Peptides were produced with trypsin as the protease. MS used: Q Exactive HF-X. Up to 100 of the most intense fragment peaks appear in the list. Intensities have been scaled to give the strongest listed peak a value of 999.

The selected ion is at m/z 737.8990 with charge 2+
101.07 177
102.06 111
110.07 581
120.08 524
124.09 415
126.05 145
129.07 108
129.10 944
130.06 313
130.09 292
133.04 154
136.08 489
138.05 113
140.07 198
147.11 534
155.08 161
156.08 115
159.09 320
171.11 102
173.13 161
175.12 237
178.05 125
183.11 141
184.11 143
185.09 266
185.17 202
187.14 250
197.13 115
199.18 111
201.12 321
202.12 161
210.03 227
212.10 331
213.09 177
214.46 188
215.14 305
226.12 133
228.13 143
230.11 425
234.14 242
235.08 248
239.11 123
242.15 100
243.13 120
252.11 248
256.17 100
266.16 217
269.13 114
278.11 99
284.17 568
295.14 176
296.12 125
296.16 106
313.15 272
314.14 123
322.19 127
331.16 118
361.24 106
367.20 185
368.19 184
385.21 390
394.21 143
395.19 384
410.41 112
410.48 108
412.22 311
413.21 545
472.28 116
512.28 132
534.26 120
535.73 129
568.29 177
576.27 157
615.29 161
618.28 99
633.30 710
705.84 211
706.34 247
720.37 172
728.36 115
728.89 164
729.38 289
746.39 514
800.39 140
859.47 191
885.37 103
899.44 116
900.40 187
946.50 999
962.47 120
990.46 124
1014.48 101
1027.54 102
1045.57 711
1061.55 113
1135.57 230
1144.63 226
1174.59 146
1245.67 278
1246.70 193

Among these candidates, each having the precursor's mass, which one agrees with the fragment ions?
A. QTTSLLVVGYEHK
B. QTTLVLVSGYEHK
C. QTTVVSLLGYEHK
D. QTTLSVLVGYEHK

C; QTTVVSLLGYEHK. Matched ions (b and y): 9 for A, 9 for B, 13 for C and 9 for D.

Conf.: very high, 99%
Peak annotations:
147.11: y1
284.17: y2
413.21: y3
576.27: y4
633.30: y5
746.39: y6
859.47: y7
946.50: y8
1045.57: y9
1144.63: y10
1245.67: y11
230.11: b2
331.16: b3
129.10: y1-H2O
130.09: y1-NH3
266.16: y2-H2O
615.29: y5-H2O
728.36: y6-H2O
1027.54: y9-H2O
212.10: b2-H2O
213.09: b2-NH3
313.15: b3-H2O
314.14: b3-NH3
412.22: b4-H2O
512.28: b5-NH3
1174.59: b11-NH3
101.07: a1
202.12: a2
728.89: parent-H2O(2+)
729.38: parent-NH3(2+)
171.11: int. LG
173.13: int. TV-CO
183.11: int. TV-H2O
201.12: int. TV
102.06: imm. E
110.07: imm. H
136.08: imm. Y